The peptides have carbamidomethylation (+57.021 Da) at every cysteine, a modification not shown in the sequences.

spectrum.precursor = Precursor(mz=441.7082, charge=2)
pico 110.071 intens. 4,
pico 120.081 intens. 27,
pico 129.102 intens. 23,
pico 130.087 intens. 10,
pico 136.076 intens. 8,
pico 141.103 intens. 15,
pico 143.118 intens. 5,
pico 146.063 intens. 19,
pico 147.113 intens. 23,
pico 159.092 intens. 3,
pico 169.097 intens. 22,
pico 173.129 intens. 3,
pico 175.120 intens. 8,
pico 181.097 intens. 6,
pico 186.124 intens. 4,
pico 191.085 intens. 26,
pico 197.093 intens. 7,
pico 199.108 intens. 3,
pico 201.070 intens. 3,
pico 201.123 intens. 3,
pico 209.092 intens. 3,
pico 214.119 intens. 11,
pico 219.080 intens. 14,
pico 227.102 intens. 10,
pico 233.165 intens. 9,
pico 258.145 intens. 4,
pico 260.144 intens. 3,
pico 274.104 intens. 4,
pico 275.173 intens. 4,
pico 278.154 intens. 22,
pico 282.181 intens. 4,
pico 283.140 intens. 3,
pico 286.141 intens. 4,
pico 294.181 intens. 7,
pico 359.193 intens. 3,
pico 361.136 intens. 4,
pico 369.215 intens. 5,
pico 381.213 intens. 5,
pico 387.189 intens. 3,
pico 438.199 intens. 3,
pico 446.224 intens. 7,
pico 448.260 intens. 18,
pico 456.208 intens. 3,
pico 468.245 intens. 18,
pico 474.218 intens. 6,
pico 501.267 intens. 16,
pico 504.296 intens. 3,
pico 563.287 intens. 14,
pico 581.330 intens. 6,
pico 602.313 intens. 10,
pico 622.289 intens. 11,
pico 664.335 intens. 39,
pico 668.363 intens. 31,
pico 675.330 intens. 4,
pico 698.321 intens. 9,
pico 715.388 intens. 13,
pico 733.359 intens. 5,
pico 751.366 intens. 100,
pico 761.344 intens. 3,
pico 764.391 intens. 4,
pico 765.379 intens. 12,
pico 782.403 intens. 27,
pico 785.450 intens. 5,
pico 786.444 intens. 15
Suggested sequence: MSTDGLMK
Estimated confidence: 99%
Theoretical neutral mass: 881.3987 Da; Mass error: +3.6 ppm; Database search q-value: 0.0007; Protein match: Citrate synthase, mitochondrial (Cs, Q9CZU6); Neutral mass: 881.402 Da; Specificity: one end was not made by the enzyme
Marked peaks: y1 (147.11), y2 (278.15), y4 (448.26), y5 (563.29), y6 (664.34), y7 (751.37), b2 (219.08), y1-H2O (129.10), y1-NH3 (130.09), y2-H2O (260.14), y7-H2O (733.36), b2-H2O (201.07), a2 (191.09), internal TDG (274.10), internal DGL (286.14), internal STDG (361.14), internal TDGL (387.19)

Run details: The sample comes from Mus musculus. Recorded for this sample: material: primary myoblasts; genotype: floxed control (Tnf flox); time: 2 days differentiation; extract: cytoplasmic protein fraction. The enzyme used for digestion was trypsin. Setup: Orbitrap Exploris 480, HCD.